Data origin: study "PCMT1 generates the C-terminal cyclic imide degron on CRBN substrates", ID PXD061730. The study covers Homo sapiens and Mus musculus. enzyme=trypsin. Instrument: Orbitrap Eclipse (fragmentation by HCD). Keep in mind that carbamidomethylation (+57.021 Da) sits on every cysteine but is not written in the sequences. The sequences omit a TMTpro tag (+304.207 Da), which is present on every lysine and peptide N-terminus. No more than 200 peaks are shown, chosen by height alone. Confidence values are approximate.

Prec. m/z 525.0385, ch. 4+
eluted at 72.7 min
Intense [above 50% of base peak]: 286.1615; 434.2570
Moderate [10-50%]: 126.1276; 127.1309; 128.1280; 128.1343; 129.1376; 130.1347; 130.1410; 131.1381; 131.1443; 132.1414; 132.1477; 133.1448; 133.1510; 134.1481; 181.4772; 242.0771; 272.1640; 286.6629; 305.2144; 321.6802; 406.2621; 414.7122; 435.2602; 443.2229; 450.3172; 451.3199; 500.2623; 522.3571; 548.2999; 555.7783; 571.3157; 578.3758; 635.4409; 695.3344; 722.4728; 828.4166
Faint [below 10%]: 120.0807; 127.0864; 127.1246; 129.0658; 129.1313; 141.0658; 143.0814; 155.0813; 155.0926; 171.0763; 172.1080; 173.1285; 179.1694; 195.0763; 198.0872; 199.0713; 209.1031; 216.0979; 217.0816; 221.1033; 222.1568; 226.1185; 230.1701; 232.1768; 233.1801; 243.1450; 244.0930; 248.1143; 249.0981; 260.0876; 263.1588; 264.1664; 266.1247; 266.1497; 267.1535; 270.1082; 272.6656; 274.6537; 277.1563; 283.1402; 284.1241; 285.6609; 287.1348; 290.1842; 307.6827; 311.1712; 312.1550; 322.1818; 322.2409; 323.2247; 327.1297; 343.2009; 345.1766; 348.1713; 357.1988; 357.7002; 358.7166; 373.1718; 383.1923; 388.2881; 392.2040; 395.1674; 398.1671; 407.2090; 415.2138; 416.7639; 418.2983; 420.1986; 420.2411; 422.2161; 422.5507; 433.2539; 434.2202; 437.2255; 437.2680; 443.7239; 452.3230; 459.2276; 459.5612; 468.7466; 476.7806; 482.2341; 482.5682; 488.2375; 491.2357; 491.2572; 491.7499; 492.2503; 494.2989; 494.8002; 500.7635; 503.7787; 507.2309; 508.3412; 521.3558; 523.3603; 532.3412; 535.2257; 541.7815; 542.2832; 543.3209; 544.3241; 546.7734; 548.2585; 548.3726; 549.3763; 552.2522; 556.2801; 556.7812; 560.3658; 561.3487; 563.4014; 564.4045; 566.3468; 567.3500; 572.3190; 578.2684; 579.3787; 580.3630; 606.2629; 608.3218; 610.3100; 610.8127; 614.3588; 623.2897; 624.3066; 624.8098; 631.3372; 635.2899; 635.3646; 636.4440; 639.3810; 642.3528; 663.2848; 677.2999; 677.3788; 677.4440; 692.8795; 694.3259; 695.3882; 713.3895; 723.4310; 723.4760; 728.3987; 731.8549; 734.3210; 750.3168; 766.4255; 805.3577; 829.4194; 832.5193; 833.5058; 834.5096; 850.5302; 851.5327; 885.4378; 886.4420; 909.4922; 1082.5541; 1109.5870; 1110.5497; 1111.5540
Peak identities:
b1	434.2570
b2(2+)	286.1615
y1	451.3199
reporter ion	133.1448
y2	522.3571
reporter ion	132.1414
reporter ion	131.1443
reporter ion	132.1477
reporter ion	134.1481
y4	722.4728
reporter ion	131.1381
reporter ion	130.1410
b3(2+)	321.6802
reporter ion	133.1510
b2	571.3157
b6(2+)	443.2229
b2(2+) iso1	286.6629
b5(2+)	414.7122
intact tag	305.2144
b1 iso1	435.2602
reporter ion	130.1347
a1	406.2621
reporter ion	128.1280
b8(2+)	555.7783
b5	828.4166
reporter ion	126.1276
y3	635.4409
reporter ion	128.1343
reporter ion	127.1309
reporter ion	129.1376
y4 iso1	723.4760
b4(2+)	357.1988
b7(2+)	491.7499
reporter ion	129.1313
reporter ion	127.1246
b3	642.3528
a2	543.3209
QH internal	266.1247
y2 iso1	523.3603
b6	885.4378
b8(2+) iso1	556.2801
b4	713.3895
b3(2+) iso1	322.1818
PQ internal	226.1185
b6(2+) iso1	443.7239
QS-H2O internal	198.0872
y1 iso1	452.3230
y5	850.5302
b5(2+) iso1	415.2138
b2 iso1	572.3190
b8	1110.5497
b7(2+) iso1	492.2503
b5 iso1	829.4194
y5-NH3	833.5058
b4(2+) iso1	357.7002
PQHQS internal	578.2684
y3 iso1	636.4440
b10(3+)	459.2276
y6(2+)	494.2989
b8 iso1	1111.5540
b6 iso1	886.4420
GPQ internal	283.1402
b8-H2O(2+)	546.7734
GPQH internal	420.1986
GP internal	155.0813
HA internal	209.1031
b2-H2O(2+)	277.1563
QS internal	216.0979
y5-H2O	832.5193
a8	1082.5541
y5 iso1	851.5327
AA internal	143.0814
y11(2+)	728.3987
y5-H2O(2+)	416.7639
a2 iso1	544.3241
b8(2+) iso2	556.7812
DGP internal	270.1082
a3	614.3588
DGPQ internal	398.1671
GP-CO internal	127.0864
b10(3+) iso1	459.5612
y5-NH3 iso1	834.5096
PQHQ internal	491.2357
HAAD internal	395.1674
b11(3+)	488.2375
b9(2+)	624.3066
b6-H2O(2+)	434.2202
y6(2+) iso1	494.8002
y9(2+)	635.3646
ADG internal	244.0930
b11(2+)	731.8549
y10(2+)	692.8795
Suggested sequence: EHAADGPQHQSLAK, 0.99
PTMs: only the fixed ones | Chemical formula: C78[13C]14H147N23[15N]4O28 | Monoisotopic mass: 2096.1260 Da | Bonds covered: 13 of 13 | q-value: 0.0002 | Protein: A-kinase anchor protein 12 (Akap12, Q9WTQ5) | Location: 1619-1632